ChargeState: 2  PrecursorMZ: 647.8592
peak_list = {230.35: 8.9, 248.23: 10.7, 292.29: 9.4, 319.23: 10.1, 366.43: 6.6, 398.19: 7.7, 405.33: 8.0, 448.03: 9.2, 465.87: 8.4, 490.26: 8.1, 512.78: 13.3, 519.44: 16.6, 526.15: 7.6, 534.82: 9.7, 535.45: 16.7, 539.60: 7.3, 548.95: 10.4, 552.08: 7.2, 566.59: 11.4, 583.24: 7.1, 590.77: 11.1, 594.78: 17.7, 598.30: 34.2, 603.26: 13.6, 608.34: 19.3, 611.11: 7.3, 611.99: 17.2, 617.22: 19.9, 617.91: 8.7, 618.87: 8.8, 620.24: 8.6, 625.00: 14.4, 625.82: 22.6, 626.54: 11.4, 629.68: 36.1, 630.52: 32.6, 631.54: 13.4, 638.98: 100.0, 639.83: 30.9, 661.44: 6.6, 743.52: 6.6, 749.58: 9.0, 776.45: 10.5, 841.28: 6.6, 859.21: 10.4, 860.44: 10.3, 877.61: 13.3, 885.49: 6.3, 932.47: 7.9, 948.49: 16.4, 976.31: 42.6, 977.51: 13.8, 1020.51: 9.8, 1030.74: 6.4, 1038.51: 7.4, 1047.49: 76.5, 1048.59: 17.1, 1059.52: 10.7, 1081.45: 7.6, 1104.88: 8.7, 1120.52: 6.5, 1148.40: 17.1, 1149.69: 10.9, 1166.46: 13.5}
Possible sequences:
  TRYNIQTVATK, near certain, 99%
Formula: C56H95N17O18 | Theoretical neutral mass: 1293.7041 Da | Precursor error: -0.2 ppm | Explained intensity: 38% | Backbone bonds with an ion: 5 of 10 | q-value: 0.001 | Source protein: phosphoglucomutase (alpha-D-glucose-1,6-bisphosphate-dependent) (M408DRAFT_21063, A0A0C3BK44) | Residues: 2-12 | Stretches of unproven order: T1-N4, I5-Q6, T10-K11
Fragment annotation:
638.98: p-H2O++
1047.49: b(9)
976.31: b(8)
1048.59: b(9) 13C
535.45: b(4)
519.44: y(5)
977.51: b(8) 13C
877.61: b(7)
248.23: y(2)
776.45: b(6)
319.23: y(3)
1020.51: y(9)-NH3
230.35: a(2) or y(2)-H2O
743.52: y(7)-NH3
1120.52: a(10)
1030.74: b(9)-NH3

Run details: The material is from Serendipita vermifera MAFF 305830. Proteolysis: trypsin. Fragments were measured at unit resolution, so match them within 0.5 m/z.